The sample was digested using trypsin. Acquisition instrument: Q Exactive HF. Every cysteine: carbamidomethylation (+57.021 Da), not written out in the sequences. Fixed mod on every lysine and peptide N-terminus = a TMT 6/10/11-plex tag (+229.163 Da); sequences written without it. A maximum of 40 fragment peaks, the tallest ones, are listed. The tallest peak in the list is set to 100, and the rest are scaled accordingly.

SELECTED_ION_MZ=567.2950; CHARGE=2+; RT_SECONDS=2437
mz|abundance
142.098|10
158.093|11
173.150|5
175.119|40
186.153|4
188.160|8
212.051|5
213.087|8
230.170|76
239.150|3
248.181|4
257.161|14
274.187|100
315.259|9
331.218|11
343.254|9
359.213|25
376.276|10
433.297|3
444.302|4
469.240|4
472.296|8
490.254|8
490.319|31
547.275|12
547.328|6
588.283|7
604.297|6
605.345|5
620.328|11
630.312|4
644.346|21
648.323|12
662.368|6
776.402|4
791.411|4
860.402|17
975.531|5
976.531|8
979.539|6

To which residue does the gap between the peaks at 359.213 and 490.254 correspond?
Observed difference: 131.041. Matching residue: methionine (M). Residue mass: 131.040.

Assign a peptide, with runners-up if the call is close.
- EMGTPDVR (confidence 0.99)

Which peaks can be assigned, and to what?
- y2, 274.187
- intact tag, 230.170
- y1, 175.119
- b1, 359.213
- b6, 860.402
- y2-NH3, 257.161
- b3, 547.275
- b4, 648.323
- a1, 331.218
- a4, 620.328
- y1-NH3, 158.093
- int(PD), 213.087
- b2, 490.254
- b4-H2O, 630.312
- y4-NH3, 469.240

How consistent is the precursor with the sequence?
The expected m/z is 567.2948, making the error +0.4 ppm.